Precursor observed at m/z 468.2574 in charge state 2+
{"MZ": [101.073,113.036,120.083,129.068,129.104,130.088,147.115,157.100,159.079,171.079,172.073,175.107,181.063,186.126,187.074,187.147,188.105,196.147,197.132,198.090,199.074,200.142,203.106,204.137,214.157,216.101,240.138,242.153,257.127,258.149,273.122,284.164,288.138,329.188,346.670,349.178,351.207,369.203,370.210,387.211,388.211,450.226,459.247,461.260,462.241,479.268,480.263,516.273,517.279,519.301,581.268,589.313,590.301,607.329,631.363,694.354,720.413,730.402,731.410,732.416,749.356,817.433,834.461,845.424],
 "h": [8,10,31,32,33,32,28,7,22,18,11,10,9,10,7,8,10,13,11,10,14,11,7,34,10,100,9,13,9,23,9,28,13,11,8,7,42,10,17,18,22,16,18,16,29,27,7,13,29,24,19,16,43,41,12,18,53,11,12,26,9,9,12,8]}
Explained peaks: 147.115: y1 | 204.137: y2 | 351.207: y3 | 479.268: y4 | 240.138: y4^2 | 607.329: y5 | 720.413: y6 | 834.461: y7 | 216.101: b2 | 329.188: b3 | 129.104: y1-18 | 130.088: y1-17 | 186.126: y2-18 | 461.260: y4-18 | 462.241: y4-17 | 590.301: y5-17 | 817.433: y7-17 | 198.090: b2-18 | 199.074: b2-17 | 188.105: a2 | 459.247: p-18^2 | 214.157: internal IQ-28 | 242.153: internal IQ | 257.127: internal QQ | 101.073: immonium Q | 120.083: immonium F
What it could be:
* TNIQQFGK - very high, 99%
Modifications: none; Elemental formula: C41H66N12O13; Matched intensity: 54%; Backbone bonds with an ion: 7 of 7; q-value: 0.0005; Measured neutral mass: 934.500 Da

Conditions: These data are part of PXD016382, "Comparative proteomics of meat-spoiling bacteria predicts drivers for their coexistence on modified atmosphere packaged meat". Sample conditions: material: bacterial cells; medium: meat simulation medium; time: exponential growth phase. Peptides were generated by digestion with trypsin. Measured on Q Exactive HF-X (HCD).